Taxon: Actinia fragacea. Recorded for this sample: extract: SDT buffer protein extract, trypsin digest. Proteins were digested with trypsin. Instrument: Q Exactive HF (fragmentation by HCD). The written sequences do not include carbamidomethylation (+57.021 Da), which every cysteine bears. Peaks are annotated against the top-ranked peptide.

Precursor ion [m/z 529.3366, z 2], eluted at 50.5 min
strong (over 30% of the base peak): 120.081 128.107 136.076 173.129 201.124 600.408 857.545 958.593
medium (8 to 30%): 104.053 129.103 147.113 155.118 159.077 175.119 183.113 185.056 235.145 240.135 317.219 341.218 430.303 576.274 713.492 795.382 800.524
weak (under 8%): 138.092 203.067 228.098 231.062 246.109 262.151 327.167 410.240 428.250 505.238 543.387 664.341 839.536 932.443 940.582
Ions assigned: y_1+ (147.113) | y_3+ (317.219) | y_4+ (430.303) | y_5+ (543.387) | y_6+ (600.408) | y_7+ (713.492) | y_8+ (800.524) | y_9+ (857.545) | y_10+ (958.593) | b_2+ (201.124) | y_1-H2O+ (129.103) | y_9-H2O+ (839.536) | y_10-H2O+ (940.582) | b_2-H2O+ (183.113) | b_3-H2O+ (240.135) | b_4-H2O+ (327.167) | a_2+ (173.129) | internal TG (159.077) | internal TGS-H2O (228.098) | internal TGS (246.109) | internal GLLG (341.218)
Interpretation: VTGSIGLLGIK
Assignment confidence: 0.99
Molecular formula: C48H88N12O14; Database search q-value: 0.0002; From protein: Uncharacterized protein LOC116294985 (LOC116294985, A0A6P8I0Y9); Residues the ladder does not order: G9-I10